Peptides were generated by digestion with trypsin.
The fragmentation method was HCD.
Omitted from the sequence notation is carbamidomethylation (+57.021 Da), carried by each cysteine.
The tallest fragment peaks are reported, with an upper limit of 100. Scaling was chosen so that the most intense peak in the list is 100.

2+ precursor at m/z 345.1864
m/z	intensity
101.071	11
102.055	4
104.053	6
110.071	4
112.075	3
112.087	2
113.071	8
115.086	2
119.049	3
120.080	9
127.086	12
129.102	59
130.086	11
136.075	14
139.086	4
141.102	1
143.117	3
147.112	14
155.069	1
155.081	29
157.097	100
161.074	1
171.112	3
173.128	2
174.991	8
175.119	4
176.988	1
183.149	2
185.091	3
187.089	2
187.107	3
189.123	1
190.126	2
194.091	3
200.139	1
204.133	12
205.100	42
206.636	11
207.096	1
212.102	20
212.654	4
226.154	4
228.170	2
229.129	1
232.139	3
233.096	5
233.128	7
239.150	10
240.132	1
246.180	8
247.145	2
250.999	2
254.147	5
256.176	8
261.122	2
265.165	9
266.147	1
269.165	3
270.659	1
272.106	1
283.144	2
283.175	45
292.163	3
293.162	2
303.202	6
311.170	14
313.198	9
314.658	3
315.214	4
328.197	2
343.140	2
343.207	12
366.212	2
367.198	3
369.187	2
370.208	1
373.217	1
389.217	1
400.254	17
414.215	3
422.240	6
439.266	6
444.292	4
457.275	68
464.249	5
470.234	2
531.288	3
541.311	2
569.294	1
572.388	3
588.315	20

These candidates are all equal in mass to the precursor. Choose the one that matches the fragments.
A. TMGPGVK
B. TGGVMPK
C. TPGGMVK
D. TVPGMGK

Best fit: A

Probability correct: 99%
Matched peaks:
m/z 147.11: y1 +K
m/z 246.18: y2 +V
m/z 303.20: y3 +G
m/z 400.25: y4 +P
m/z 457.28: y5 +G
m/z 588.32: y6 +M
m/z 233.10: b2 +TM
m/z 129.10: y1-H2O
m/z 130.09: y1-NH3
m/z 228.17: y2-H2O
m/z 272.11: b3-H2O
m/z 205.10: a2
m/z 212.10: int GPG
m/z 254.15: int PGV
m/z 311.17: int GPGV
m/z 343.14: int MGPG
m/z 104.05: Imm-M